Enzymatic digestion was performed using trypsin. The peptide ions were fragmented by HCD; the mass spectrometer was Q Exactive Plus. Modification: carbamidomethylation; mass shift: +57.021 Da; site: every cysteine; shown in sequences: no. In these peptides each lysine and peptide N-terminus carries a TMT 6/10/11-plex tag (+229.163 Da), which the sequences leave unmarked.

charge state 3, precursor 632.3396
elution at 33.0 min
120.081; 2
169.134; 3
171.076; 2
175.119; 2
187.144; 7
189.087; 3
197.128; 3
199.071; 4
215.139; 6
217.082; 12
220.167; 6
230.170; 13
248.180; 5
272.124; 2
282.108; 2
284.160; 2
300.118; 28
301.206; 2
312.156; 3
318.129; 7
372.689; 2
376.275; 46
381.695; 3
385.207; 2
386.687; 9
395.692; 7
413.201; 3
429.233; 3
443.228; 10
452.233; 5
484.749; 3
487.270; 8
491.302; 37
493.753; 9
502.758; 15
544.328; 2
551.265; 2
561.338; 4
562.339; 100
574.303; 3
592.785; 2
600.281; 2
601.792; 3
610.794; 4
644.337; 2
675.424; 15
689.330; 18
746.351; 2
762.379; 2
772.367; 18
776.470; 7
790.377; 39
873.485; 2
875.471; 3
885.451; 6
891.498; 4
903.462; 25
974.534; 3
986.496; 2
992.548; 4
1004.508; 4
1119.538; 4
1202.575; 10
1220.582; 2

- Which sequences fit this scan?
  AADSDTITDTIADK
Conf.: 99%
Alternative assignments: none close

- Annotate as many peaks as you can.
  internal TI-CO (187.144), internal DT-CO (189.087), internal TI-H2O (197.128), internal DT-H2O (199.071), internal TI (215.139), internal DT (217.082), whole tag (230.170), internal TDT-H2O (300.118), b1 (301.206), internal TDT (318.129), y1 (376.275), b3 (487.270), y2 (491.302), y3-H2O (544.328), y3 (562.339), b4 (574.303), y4 (675.424), b5 (689.330), y12++ (762.379), b6-H2O (772.367), y5 (776.470), b6 (790.377), y6-H2O (873.485), a7 (875.471), b7-H2O (885.451), y6 (891.498), b7 (903.462), y7-H2O (974.534), b8-H2O (986.496), y7 (992.548), b8 (1004.508), b9 (1119.538), b10-H2O (1202.575), b10 (1220.582)

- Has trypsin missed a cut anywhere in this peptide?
  There are none.

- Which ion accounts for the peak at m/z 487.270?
  The annotation at m/z 487.270 is b3, which stands for the first 3 residues (AAD), charge 1+.

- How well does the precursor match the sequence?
  Theoretical m/z = 632.3385, thus error = +1.7 ppm.